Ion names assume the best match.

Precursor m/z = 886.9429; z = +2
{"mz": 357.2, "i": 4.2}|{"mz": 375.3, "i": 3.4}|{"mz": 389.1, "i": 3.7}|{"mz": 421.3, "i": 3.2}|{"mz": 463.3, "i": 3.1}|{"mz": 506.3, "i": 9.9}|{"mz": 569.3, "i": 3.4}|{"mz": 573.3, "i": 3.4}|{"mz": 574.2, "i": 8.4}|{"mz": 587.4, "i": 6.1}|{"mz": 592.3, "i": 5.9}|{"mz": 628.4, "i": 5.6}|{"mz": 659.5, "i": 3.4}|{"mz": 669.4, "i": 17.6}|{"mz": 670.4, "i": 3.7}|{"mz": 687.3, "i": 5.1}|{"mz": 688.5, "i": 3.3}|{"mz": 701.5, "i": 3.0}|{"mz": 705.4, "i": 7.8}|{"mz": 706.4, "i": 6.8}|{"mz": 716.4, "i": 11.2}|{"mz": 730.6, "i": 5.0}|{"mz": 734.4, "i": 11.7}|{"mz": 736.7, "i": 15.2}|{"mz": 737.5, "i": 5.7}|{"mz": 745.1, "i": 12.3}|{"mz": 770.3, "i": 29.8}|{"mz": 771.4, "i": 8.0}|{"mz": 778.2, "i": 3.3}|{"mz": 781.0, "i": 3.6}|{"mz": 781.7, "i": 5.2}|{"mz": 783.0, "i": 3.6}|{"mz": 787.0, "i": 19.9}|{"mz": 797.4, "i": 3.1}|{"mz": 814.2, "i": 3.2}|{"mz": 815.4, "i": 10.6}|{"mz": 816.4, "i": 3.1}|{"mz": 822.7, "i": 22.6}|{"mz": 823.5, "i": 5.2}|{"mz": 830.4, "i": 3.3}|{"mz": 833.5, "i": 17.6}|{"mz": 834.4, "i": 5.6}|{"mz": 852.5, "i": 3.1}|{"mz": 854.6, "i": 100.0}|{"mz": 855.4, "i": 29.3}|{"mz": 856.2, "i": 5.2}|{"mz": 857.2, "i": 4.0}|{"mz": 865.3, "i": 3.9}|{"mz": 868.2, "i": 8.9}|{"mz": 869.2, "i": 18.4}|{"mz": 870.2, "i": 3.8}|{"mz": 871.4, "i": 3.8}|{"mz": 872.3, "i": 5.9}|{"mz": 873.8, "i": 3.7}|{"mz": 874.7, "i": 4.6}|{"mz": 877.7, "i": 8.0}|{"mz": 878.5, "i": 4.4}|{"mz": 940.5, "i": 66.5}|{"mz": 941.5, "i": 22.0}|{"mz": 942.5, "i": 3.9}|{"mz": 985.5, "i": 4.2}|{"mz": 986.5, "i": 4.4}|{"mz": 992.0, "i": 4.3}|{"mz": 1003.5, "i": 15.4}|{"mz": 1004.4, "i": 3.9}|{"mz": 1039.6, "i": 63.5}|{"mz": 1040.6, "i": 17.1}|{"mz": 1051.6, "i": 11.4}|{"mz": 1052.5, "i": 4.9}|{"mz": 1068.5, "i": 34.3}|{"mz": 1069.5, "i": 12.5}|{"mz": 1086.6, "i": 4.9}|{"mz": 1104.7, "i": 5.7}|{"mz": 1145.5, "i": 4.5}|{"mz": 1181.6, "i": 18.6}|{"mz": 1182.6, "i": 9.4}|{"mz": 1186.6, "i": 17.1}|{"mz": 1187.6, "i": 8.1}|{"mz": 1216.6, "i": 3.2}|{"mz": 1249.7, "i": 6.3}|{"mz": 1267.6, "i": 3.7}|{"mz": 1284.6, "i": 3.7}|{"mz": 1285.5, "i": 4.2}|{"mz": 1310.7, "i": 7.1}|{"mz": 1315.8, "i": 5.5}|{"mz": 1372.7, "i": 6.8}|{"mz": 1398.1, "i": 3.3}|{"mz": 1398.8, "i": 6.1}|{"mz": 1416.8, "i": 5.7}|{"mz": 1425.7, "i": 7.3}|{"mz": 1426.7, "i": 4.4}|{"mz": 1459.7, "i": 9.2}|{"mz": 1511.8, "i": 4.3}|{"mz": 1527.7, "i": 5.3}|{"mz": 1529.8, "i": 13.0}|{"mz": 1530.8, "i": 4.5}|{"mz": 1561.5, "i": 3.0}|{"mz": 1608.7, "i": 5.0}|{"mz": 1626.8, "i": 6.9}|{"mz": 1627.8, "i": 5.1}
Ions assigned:
357.2	y3-H2O
375.3	y3
463.3	b4
506.3	y4
574.2	b5-H2O
592.3	b5
669.4	y5
670.4	y5 iso1
687.3	b6-H2O
705.4	b6
770.3	y6
771.4	y6 iso1
787.0	y13++
815.4	b7-H2O
830.4	y14++
833.5	b7
834.4	b7 iso1
940.5	y8
941.5	y8 iso1
985.5	b9-H2O
986.5	b9-NH3
1003.5	b9
1004.4	b9 iso1
1051.6	y9-NH3
1052.5	y9-NH3 iso1
1068.5	y9
1069.5	y9 iso1
1086.6	b10-H2O
1104.7	b10
1181.6	y10
1182.6	y10 iso1
1249.7	b11-H2O
1267.6	b11
1310.7	y11
1398.8	b12
1425.7	y12
1426.7	y12 iso1
1527.7	b13
1626.8	b14
1627.8	b14 iso1
Peptide: LSFDELQGLTYMEVK
Probability: 99%
Formula: C80H125N17O26S | Mass error: +0.6 ppm | Matched intensity: 44% | Backbone bonds with an ion: 13 of 14 | Organism: Ceratopteris richardii | Stretches of unproven order: G8-L9

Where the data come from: Taxon: Ceratopteris richardii. Conditions of this sample: run type: fraction series; material: frond extract; extract: native extract, size exclusion chromatography. enzyme=trypsin. Recorded on Orbitrap Fusion. Fragments were measured at unit resolution, so match them within 0.5 m/z.